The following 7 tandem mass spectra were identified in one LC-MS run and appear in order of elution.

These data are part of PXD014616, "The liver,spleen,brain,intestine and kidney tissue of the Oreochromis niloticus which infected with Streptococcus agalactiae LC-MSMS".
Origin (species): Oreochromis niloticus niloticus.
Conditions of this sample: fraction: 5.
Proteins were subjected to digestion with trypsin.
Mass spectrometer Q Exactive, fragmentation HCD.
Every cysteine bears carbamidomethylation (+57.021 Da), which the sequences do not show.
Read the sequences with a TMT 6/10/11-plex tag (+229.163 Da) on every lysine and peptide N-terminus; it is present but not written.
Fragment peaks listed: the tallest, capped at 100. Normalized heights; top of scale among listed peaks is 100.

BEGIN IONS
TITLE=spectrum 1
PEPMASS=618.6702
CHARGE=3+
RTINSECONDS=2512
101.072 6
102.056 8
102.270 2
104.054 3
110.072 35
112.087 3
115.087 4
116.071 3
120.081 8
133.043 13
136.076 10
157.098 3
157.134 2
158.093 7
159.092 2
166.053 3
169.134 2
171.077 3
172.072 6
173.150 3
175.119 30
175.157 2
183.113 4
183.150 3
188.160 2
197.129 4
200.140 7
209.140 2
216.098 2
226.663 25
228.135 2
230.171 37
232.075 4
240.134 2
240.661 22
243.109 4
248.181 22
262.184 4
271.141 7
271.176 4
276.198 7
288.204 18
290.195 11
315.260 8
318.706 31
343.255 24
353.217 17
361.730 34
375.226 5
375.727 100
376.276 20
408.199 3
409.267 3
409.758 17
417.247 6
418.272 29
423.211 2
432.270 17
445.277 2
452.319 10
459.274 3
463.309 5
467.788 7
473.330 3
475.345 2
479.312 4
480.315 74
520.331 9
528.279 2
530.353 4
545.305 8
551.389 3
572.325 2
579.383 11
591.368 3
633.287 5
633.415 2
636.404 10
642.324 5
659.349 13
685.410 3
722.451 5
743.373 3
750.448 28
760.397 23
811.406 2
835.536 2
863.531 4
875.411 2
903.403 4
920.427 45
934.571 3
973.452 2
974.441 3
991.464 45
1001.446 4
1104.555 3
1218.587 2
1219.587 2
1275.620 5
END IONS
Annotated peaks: 175.12 (y1), 288.20 (y2), 417.25 (y3), 545.31 (y4), 659.35 (y5), 760.40 (y6), 920.43 (y7), 991.46 (y8), 1104.56 (y9), 1218.59 (y10), 1275.62 (y11), 343.26 (b1), 480.32 (b2), 240.66 (b2++), 579.38 (b3), 290.20 (b3++), 636.40 (b4), 318.71 (b4++), 750.45 (b5), 375.73 (b5++), 863.53 (b6), 432.27 (b6++), 934.57 (b7), 467.79 (b7++), 158.09 (y1-NH3), 271.18 (y2-NH3), 528.28 (y4-NH3), 642.32 (y5-NH3), 743.37 (y6-NH3), 903.40 (y7-NH3), 973.45 (y8-H2O), 974.44 (y8-NH3), 459.27 (b7-NH3++), 315.26 (a1), 452.32 (a2), 551.39 (a3), 722.45 (a5), 835.54 (a6), 157.10 (int VG), 172.07 (int GN), 200.14 (int NI-CO), 216.10 (int TN), 228.14 (int NI), 232.08 (int AC), 243.11 (int NQ), 271.14 (int VGN), 408.20 (int HVGN), 101.07 (imm Q), 102.06 (imm E), 110.07 (imm H), 112.09 (imm R-NH3), 133.04 (imm C(cam)), 230.17 (whole tag), 1219.59 (y10 iso1)
Proposed peptide: LHVGNIACTNQELR
Reliability: 0.99
Mass error: +5.8 ppm
Explained intensity: 71%
Bond coverage: 13 of 13
Source protein: RNA binding motif protein 4.1 (rbm4.1, I3KFA0)
Observed mass: 1852.989 Da

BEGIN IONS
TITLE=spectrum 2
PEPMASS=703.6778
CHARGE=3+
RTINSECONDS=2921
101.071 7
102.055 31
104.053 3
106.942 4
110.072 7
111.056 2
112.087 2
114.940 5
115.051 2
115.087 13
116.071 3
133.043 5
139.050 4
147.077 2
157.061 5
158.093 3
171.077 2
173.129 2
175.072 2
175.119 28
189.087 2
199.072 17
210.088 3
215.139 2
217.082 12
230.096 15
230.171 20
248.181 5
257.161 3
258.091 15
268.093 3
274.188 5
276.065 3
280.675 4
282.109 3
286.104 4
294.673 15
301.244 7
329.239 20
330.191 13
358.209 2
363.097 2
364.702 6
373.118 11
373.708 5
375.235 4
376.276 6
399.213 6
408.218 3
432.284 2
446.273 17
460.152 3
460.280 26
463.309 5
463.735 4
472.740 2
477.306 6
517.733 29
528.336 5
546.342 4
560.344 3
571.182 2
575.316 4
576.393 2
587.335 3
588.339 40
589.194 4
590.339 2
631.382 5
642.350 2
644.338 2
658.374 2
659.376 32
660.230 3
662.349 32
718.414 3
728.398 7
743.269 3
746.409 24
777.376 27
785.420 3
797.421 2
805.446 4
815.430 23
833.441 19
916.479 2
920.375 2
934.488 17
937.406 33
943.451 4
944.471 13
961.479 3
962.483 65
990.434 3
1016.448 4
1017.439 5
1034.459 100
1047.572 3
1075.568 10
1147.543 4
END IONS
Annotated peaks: 175.12 (y1), 274.19 (y2), 375.24 (y3), 446.27 (y4), 575.32 (y5), 662.35 (y6), 777.38 (y7), 937.41 (y8), 1034.46 (y9), 517.73 (y9++), 1147.54 (y10), 329.24 (b1), 460.28 (b2), 588.34 (b3), 659.38 (b4), 746.41 (b5), 833.44 (b6), 962.48 (b7), 1075.57 (b8), 158.09 (y1-NH3), 257.16 (y2-NH3), 358.21 (y3-NH3), 644.34 (y6-H2O), 920.38 (y8-NH3), 1016.45 (y9-H2O), 1017.44 (y9-NH3), 642.35 (b4-NH3), 728.40 (b5-H2O), 815.43 (b6-H2O), 944.47 (b7-H2O), 301.24 (a1), 432.28 (a2), 560.34 (a3), 631.38 (a4), 718.41 (a5), 805.45 (a6), 934.49 (a7), 1047.57 (a8), 147.08 (int SS-CO), 157.06 (int SS-H2O), 175.07 (int SS), 189.09 (int SE-CO), 199.07 (int SE-H2O), 217.08 (int SE), 230.10 (int PC-CO), 258.09 (int PC), 276.07 (int CD), 363.10 (int CDS), 373.12 (int PCD), 460.15 (int PCDS), 589.19 (int PCDSE), 660.23 (int PCDSEA), 101.07 (imm Q), 102.06 (imm E), 104.05 (imm M), 112.09 (imm R-NH3), 133.04 (imm C(cam)), 230.17 (whole tag)
Proposed peptide: VMQASSELPCDSEATVR
Reliability: 0.99
Mass error: +1.6 ppm
Explained intensity: 82%
Bond coverage: 16 of 16
Source protein: Alpha-2-macroglobulin (LOC100699612, A0A669BBN4)
Observed mass: 2108.012 Da

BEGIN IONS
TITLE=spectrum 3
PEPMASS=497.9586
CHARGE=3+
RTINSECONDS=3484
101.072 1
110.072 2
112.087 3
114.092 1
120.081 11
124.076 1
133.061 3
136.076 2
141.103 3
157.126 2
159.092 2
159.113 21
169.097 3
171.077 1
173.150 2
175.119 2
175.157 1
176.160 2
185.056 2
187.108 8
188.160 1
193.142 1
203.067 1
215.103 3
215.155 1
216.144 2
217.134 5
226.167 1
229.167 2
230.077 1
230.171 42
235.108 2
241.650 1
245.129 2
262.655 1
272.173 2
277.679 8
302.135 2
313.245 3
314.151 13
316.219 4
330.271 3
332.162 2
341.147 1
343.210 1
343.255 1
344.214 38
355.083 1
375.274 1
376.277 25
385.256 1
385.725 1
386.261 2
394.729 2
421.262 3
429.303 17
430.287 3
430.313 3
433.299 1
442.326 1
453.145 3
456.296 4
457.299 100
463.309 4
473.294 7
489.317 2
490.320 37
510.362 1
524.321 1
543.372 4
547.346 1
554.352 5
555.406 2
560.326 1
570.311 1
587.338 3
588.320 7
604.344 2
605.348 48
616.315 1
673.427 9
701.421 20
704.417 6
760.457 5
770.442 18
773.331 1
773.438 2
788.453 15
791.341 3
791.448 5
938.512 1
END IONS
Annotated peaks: 376.28 (y1), 490.32 (y2), 605.35 (y3), 704.42 (y4), 791.45 (y5), 938.51 (y6), 344.21 (b1), 457.30 (b2), 554.35 (b3), 701.42 (b4), 788.45 (b5), 473.29 (y2-NH3), 587.34 (y3-H2O), 588.32 (y3-NH3), 773.44 (y5-H2O), 770.44 (b5-H2O), 316.22 (a1), 429.30 (a2), 673.43 (a4), 760.46 (a5), 159.11 (int SV-CO), 169.10 (int SV-H2O), 187.11 (int SV), 215.10 (int VD), 217.13 (int PF-CO), 230.08 (int DN), 235.11 (int FS), 245.13 (int PF), 302.14 (int SVD), 314.15 (int PFS-H2O), 332.16 (int PFS), 120.08 (imm F), 230.17 (whole tag)
Proposed peptide: NLPFSVDNK
Reliability: 0.99
Mass error: +2.7 ppm
Explained intensity: 81%
Bond coverage: 8 of 8
Source protein: Cytochrome c oxidase subunit 7C, mitochondrial (COX7C, A0A669BA51)
Observed mass: 1490.854 Da

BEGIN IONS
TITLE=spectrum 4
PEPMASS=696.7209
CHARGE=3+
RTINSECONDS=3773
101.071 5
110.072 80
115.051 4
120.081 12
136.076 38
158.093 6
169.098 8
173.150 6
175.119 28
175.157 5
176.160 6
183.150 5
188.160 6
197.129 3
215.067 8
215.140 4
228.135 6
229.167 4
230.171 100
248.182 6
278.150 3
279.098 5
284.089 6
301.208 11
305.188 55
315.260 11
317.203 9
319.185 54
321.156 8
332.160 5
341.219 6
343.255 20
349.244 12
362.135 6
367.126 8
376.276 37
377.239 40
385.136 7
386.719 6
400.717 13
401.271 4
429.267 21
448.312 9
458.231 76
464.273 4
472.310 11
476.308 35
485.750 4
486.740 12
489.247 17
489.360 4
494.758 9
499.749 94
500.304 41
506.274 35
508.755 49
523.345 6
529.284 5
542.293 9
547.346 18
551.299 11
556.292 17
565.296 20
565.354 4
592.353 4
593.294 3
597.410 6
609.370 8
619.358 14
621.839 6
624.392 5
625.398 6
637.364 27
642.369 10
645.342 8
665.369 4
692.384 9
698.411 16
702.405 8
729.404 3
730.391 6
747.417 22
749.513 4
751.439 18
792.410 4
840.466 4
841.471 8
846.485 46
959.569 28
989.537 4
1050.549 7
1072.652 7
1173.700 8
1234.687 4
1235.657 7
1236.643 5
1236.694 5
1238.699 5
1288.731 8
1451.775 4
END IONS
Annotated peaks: 175.12 (y1), 506.27 (y4), 619.36 (y5), 747.42 (y6), 846.49 (y7), 959.57 (y8), 1072.65 (y9), 1173.70 (y10), 1288.73 (y11), 301.21 (b1), 429.27 (b2), 500.30 (b3), 637.36 (b4), 319.19 (b4++), 400.72 (b5++), 458.23 (b6++), 508.76 (b7++), 565.30 (b8++), 621.84 (b9++), 840.47 (b13++), 158.09 (y1-NH3), 321.16 (y2-NH3), 489.25 (y4-NH3), 730.39 (y6-NH3), 499.75 (b7-H2O++), 556.29 (b8-H2O++), 401.27 (a2), 472.31 (a3), 609.37 (a4), 169.10 (int PA), 197.13 (int TL-H2O), 215.14 (int TL), 228.14 (int VQ), 279.10 (int YD), 332.16 (int PAY), 341.22 (int IVQ), 101.07 (imm Q), 110.07 (imm H), 136.08 (imm Y), 230.17 (whole tag)
Proposed peptide: AQAHYDTLIVQLPAYR
Reliability: 0.99
Mass error: +2.0 ppm
Explained intensity: 63%
Bond coverage: 14 of 15
Source protein: Desmoplakin a (DSP, I3JTG4)
Observed mass: 2087.141 Da

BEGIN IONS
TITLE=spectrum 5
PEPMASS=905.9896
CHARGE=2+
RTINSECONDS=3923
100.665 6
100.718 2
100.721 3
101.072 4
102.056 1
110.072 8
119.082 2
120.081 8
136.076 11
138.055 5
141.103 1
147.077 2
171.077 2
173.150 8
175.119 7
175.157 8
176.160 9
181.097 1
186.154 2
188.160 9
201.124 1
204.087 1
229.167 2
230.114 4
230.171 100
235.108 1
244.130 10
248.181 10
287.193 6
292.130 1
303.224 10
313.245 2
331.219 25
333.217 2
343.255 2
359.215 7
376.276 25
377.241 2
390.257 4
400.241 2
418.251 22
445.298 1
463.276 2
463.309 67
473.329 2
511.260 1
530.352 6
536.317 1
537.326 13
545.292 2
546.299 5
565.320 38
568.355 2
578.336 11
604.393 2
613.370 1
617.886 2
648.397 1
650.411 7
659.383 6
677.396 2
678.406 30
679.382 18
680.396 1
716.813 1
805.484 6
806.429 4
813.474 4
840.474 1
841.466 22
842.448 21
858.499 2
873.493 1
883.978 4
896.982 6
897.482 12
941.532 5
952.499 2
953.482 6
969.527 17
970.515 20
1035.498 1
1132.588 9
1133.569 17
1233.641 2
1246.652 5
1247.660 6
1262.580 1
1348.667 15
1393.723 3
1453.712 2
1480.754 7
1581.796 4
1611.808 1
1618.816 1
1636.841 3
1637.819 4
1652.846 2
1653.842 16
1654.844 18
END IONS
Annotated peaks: 376.28 (y1), 463.31 (y2), 578.34 (y3), 679.38 (y4), 842.45 (y5), 970.52 (y6), 1133.57 (y7), 1246.65 (y8), 1393.72 (y9), 1480.75 (y10), 331.22 (b1), 418.25 (b2), 565.32 (b3), 678.41 (b4), 841.47 (b5), 969.53 (b6), 1132.59 (b7), 1233.64 (b8), 1348.67 (b9), 445.30 (y2-H2O), 953.48 (y6-NH3), 400.24 (b2-H2O), 952.50 (b6-NH3), 303.22 (a1), 390.26 (a2), 537.33 (a3), 650.41 (a4), 813.47 (a5), 941.53 (a6), 896.98 (precursor-H2O++), 897.48 (precursor-NH3++), 235.11 (int SF), 292.13 (int YQ), 511.26 (int SFLY), 101.07 (imm Q), 120.08 (imm F), 136.08 (imm Y), 230.17 (whole tag), 1247.66 (y8 iso1)
Proposed peptide: TSFLYQYTDSK
Reliability: 0.99
Mass error: +5.1 ppm
Explained intensity: 72%
Bond coverage: 10 of 10
Source protein: small monomeric GTPase (RAB27A, A0A669AWD1)
Observed mass: 1809.965 Da

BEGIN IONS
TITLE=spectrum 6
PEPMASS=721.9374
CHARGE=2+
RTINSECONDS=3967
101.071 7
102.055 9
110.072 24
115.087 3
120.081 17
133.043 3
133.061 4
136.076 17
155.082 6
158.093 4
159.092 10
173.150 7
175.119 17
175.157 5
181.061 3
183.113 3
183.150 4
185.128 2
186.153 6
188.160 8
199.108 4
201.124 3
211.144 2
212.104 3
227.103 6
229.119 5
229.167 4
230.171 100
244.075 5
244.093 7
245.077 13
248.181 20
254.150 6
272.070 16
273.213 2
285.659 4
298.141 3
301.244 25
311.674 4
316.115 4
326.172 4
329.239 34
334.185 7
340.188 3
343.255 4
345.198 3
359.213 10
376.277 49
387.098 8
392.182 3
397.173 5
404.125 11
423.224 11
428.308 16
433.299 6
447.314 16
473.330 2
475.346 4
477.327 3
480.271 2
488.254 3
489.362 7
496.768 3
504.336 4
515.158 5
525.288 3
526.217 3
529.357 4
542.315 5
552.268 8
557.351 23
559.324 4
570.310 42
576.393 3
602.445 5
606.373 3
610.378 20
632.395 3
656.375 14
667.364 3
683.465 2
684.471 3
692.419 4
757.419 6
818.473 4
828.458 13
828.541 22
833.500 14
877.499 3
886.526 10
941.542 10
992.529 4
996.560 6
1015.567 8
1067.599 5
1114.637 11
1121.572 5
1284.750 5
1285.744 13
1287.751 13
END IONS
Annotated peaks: 376.28 (y1), 447.31 (y2), 610.38 (y3), 886.53 (y5), 1015.57 (y6), 1114.64 (y7), 329.24 (b1), 428.31 (b2), 557.35 (b3), 833.50 (b5), 996.56 (b6), 1067.60 (b7), 301.24 (a1), 529.36 (a3), 392.18 (int VEY), 102.06 (imm E), 136.08 (imm Y), 230.17 (whole tag)
Proposed peptide: VVEYLYAK
Reliability: 0.99
Mass error: +1.1 ppm
Explained intensity: 40%
Bond coverage: 6 of 7
Source protein: Malic enzyme (ME2, A0A669BWC1)
Observed mass: 1441.860 Da

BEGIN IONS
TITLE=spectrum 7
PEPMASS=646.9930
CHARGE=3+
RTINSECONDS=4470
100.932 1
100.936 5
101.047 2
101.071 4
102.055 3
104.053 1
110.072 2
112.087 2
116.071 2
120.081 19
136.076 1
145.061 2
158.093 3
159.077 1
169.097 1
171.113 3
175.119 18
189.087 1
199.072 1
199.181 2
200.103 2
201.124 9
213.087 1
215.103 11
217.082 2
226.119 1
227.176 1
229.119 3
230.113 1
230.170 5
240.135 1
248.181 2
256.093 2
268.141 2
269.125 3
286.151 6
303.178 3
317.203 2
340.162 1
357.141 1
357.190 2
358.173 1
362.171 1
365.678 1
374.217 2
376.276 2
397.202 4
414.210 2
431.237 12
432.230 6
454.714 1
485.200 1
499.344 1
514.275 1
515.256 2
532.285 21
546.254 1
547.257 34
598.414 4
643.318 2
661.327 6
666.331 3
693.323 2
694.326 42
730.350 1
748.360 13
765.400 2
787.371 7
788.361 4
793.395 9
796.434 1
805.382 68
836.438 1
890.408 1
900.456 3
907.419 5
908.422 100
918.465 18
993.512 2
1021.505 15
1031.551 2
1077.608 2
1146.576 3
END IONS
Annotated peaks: 175.12 (y1), 303.18 (y2), 374.22 (y3), 431.24 (y4), 532.29 (y5), 661.33 (y6), 748.36 (y7), 805.38 (y8), 918.47 (y9), 1031.55 (y10), 1146.58 (y11), 317.20 (b1), 432.23 (b2), 547.26 (b3), 694.33 (b4), 793.40 (b5), 908.42 (b6), 1021.51 (b7), 158.09 (y1-NH3), 286.15 (y2-NH3), 357.19 (y3-NH3), 414.21 (y4-NH3), 514.28 (y5-H2O), 515.26 (y5-NH3), 643.32 (y6-H2O), 730.35 (y7-H2O), 365.68 (y7-H2O++), 787.37 (y8-H2O), 788.36 (y8-NH3), 900.46 (y9-H2O), 890.41 (b6-H2O), 666.33 (a4), 765.40 (a5), 993.51 (a7), 145.06 (int GS), 159.08 (int TG), 171.11 (int LG), 189.09 (int SE-CO), 199.07 (int SE-H2O), 199.18 (int IL-CO), 200.10 (int AQ), 201.12 (int DI-CO), 215.10 (int VD), 217.08 (int SE), 227.18 (int IL), 229.12 (int DI), 230.11 (int TGA), 358.17 (int TGAQ), 362.17 (int DFV), 101.07 (imm Q), 102.06 (imm E), 112.09 (imm R-NH3), 120.08 (imm F), 230.17 (whole tag)
Proposed peptide: SDDFVDILGSETGAQR
Reliability: 0.99
Mass error: +2.0 ppm
Explained intensity: 90%
Bond coverage: 15 of 15
Source protein: Sorting nexin-1 (SNX1, I3K4V5)
Observed mass: 1937.957 Da